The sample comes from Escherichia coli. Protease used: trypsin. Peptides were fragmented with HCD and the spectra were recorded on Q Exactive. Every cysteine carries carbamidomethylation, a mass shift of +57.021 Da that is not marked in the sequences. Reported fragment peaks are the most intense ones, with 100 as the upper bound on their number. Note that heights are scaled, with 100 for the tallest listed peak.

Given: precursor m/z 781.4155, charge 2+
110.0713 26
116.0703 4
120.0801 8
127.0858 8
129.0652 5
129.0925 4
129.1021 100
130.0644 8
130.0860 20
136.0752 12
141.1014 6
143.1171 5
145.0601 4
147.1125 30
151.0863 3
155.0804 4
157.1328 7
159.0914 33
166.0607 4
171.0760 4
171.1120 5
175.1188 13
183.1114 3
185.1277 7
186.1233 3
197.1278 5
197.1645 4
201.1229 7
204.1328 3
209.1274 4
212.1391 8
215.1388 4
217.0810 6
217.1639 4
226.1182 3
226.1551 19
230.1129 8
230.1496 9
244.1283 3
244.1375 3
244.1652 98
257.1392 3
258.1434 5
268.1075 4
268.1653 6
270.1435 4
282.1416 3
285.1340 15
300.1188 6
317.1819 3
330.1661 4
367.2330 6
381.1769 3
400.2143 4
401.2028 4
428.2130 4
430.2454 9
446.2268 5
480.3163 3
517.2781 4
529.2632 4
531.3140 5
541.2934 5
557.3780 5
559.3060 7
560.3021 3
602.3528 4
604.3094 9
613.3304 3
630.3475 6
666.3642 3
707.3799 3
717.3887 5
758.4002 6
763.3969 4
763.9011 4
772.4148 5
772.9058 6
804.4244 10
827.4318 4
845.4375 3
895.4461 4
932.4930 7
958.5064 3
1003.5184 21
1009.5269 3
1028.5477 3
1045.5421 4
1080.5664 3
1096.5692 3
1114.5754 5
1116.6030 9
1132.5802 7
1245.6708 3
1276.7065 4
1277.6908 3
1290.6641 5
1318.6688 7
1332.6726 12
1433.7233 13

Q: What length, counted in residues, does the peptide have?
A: Number of residues: 14.

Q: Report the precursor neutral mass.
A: Subtract 1.00728 from the m/z and multiply the result by 2: 1560.816 Da.

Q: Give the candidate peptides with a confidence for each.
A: KTSELAQSLSSWPK [firm, 99%]

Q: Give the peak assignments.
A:
129.1021: y1-H2O
130.0860: y1-NH3
147.1125: y1
157.1328: internal-LA-CO
159.0914: Imm-W
183.1114: internal-SL-H2O
185.1277: internal-LA
201.1229: internal-SL
212.1391: b2-H2O
217.0810: internal-SE
226.1551: y2-H2O
230.1496: b2
244.1652: y2
317.1819: b3
330.1661: internal-SEL
401.2028: internal-SELA
428.2130: b4-H2O
430.2454: y3
446.2268: b4
517.2781: y4
531.3140: a5
541.2934: b5-H2O
559.3060: b5
602.3528: a6
604.3094: y5
613.3304: b6-NH3
630.3475: b6
717.3887: y6
758.4002: b7
772.4148: prec-H2O^2
772.9058: prec-NH3^2
804.4244: y7
827.4318: b8-H2O
845.4375: b8
932.4930: y8
958.5064: b9
1003.5184: y9
1045.5421: b10
1114.5754: b11-H2O
1116.6030: y10
1132.5802: b11
1290.6641: a12
1318.6688: b12
1332.6726: y12
1433.7233: y13